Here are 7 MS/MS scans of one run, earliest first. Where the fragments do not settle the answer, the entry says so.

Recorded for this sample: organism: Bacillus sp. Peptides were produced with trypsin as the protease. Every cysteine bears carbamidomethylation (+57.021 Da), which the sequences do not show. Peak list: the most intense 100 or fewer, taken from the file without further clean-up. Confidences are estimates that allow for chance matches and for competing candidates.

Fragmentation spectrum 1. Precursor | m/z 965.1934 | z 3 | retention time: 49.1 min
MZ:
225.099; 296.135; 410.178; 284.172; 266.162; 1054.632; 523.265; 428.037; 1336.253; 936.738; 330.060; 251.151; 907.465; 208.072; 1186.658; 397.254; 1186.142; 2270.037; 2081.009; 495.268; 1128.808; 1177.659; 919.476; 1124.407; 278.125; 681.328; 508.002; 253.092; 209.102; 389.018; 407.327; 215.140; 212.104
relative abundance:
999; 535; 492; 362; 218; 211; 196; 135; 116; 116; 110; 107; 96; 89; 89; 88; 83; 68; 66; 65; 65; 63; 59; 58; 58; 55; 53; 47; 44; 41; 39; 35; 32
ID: SHANIGTIGHVDHGKTTLTAAITTVLHK
Chance of being right: 0.90
Modifications: none
Fragment annotation: y2 (284.172); y3 (397.254); y10 (1054.632); y23^2 (1186.142); b2 (225.099); b3 (296.135); b4 (410.178); b5 (523.265); b7 (681.328); y2-H2O (266.162); y23-NH3^2 (1177.659); b3-H2O (278.125); a5 (495.268); internal HA (209.102); internal TI (215.140); internal LH (251.151); internal DH (253.092)

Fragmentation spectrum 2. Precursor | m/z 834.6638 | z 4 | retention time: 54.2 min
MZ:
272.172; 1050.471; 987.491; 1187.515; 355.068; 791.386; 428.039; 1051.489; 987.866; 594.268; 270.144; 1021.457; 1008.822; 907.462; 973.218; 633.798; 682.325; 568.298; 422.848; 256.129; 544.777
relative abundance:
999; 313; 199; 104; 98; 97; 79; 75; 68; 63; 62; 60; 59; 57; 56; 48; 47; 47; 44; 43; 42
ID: EALPGTIRGDYGM[Oxidation]FVGKNIIHGSDSLESAER
Chance of being right: 0.60
Fragment annotation: y7 (791.386); y10 (1050.471); y11 (1187.515); y11^2 (594.268); internal PGT (256.129)

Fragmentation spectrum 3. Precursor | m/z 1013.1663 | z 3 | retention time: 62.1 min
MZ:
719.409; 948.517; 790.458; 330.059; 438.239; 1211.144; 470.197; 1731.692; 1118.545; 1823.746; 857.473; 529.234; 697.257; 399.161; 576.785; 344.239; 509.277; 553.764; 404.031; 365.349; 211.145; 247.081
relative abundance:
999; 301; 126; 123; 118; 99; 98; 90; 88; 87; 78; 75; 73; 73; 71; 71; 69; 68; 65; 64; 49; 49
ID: QM[Oxidation]YSTASTAVIVGGSSYADAISAAPLAYQK
Chance of being right: 0.60
Fragment annotation: y3 (438.239); y4 (509.277); y6 (719.409); y7 (790.458); y9 (948.517); internal PL (211.145)

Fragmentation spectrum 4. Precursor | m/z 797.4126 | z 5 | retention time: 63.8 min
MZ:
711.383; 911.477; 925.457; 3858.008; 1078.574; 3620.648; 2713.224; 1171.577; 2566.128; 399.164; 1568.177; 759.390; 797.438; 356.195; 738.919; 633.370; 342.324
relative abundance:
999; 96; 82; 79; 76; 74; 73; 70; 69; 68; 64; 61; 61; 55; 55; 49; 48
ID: QQSIKDIEEVQVLEVIDHHRIANFETAEPLYYR
Chance of being right: 0.60
Fragment annotation: y5 (711.383); y5^2 (356.195); y7 (911.477); b8-NH3 (925.457)

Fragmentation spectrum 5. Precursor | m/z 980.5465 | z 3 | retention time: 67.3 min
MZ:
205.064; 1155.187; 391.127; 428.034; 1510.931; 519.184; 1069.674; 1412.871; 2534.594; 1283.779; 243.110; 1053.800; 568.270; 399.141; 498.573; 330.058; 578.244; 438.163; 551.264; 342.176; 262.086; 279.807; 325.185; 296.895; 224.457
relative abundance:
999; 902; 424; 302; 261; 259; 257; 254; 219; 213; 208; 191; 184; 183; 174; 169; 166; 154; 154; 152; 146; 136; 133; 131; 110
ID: M[Oxidation]GGEQITVQNLEIVKVDAERNLLLIK
Chance of being right: 0.90
Modifications: oxidation on M1
Fragment annotation: y9 (1069.674); y11 (1283.779); y13 (1510.931); b2 (205.064); b3 (262.086); b4 (391.127); b5 (519.184); b6-CH4SO (568.270); internal VQN (342.176)

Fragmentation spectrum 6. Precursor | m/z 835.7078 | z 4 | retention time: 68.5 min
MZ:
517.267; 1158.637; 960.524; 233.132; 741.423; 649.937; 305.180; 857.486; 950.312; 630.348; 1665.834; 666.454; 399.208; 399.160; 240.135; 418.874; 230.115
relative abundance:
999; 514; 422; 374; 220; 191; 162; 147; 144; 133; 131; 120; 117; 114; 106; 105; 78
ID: M[Oxidation]LKPLGDRVVIELVESEEKTASGIVLPDSAK
Chance of being right: 0.60
Fragment annotation: y3 (305.180); y5 (517.267); y6 (630.348); y12 (1158.637); a2 (233.132)

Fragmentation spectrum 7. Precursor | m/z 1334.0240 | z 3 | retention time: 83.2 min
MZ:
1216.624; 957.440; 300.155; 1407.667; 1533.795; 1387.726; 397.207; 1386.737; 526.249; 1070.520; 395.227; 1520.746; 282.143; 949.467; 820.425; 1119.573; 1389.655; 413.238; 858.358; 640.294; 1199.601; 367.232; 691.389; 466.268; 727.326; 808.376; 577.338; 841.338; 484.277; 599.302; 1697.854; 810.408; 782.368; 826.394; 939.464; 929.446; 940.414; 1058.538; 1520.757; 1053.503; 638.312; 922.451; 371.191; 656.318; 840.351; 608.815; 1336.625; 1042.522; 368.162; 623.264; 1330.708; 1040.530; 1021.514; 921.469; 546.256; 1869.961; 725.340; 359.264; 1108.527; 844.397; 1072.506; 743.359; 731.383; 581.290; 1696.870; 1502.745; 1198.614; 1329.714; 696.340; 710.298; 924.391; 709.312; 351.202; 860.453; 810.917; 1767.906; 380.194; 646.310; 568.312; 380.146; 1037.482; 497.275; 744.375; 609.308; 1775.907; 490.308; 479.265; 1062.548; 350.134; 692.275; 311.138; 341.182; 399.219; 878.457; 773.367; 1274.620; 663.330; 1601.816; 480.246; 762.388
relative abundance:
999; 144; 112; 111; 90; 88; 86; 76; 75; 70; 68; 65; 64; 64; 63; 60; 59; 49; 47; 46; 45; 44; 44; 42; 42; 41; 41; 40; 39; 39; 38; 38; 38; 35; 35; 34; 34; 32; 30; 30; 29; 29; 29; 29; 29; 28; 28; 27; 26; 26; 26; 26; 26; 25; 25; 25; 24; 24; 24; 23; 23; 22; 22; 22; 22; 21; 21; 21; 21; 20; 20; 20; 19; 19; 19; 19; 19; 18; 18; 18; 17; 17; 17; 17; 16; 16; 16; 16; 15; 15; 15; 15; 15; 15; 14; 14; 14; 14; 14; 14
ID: EVALADGSTLTYDALVVGLGSVTAYFGIPGLEENSMVLK
Chance of being right: 0.99
Modifications: none
Fragment annotation: y3 (359.264); y4 (490.308); y5 (577.338); y6 (691.389); y7 (820.425); y8 (949.467); y9 (1062.548); y10 (1119.573); y11 (1216.624); y11^2 (608.815); y12 (1329.714); y13 (1386.737); y14 (1533.795); y15 (1696.870); y16 (1767.906); b3 (300.155); b4 (413.238); b5 (484.277); b6 (599.302); b7 (656.318); b8 (743.359); b9 (844.397); b11 (1058.538); b13 (1336.625); b14 (1407.667); b15 (1520.746); b18 (1775.907); y11-H2O (1198.614); y11-NH3 (1199.601); b3-H2O (282.143); b4-H2O (395.227); b5-H2O (466.268); b6-H2O (581.290); b7-H2O (638.312); b8-H2O (725.340); b9-H2O (826.394); b11-H2O (1040.530); b14-H2O (1389.655); b15-H2O (1502.745); b16-H2O (1601.816); internal YF (311.138); internal YDA (350.134); internal YFG (368.162); internal ALAD (371.191); internal TYD (380.146); internal PGLE (397.207); internal PGLEE (526.249); internal PGLEEN (640.294); y12 13C (1330.708)